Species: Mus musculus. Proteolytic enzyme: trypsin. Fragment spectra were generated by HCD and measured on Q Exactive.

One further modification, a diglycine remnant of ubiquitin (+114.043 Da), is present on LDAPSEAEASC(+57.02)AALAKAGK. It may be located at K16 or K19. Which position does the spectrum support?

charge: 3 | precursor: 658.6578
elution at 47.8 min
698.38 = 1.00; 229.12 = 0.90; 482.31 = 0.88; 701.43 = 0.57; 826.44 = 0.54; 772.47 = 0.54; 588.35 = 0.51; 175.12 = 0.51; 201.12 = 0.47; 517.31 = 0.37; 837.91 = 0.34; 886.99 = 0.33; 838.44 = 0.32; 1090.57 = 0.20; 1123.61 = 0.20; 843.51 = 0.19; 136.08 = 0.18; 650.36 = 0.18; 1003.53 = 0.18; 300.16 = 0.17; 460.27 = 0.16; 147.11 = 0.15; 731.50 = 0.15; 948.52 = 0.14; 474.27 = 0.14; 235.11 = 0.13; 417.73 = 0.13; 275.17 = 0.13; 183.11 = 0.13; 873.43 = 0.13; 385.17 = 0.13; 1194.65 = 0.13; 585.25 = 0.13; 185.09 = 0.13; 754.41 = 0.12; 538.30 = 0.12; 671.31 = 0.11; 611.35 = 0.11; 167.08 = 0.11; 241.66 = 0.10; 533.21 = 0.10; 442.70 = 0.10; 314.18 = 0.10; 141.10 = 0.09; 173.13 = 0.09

The modification lies on K16, hence LDAPSEAEASC(+57.02)AALAK(+114.04)AGK. K16, not K19, is consistent with y1 at 147.11 and y3 at 275.17.

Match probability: 0.99
Peak labels: 147.11 -> y1; 167.08 -> int PS-H2O; 185.09 -> int PS; 201.12 -> a2; 229.12 -> b2; 275.17 -> y3; 300.16 -> b3; 314.18 -> int AK(+114.04); 385.17 -> int APSE; 517.31 -> y4; 588.35 -> y5; 701.43 -> y6; 772.47 -> y7; 837.91 -> y16++; 843.51 -> y8; 873.43 -> y17++; 1003.53 -> y9; 1090.57 -> y10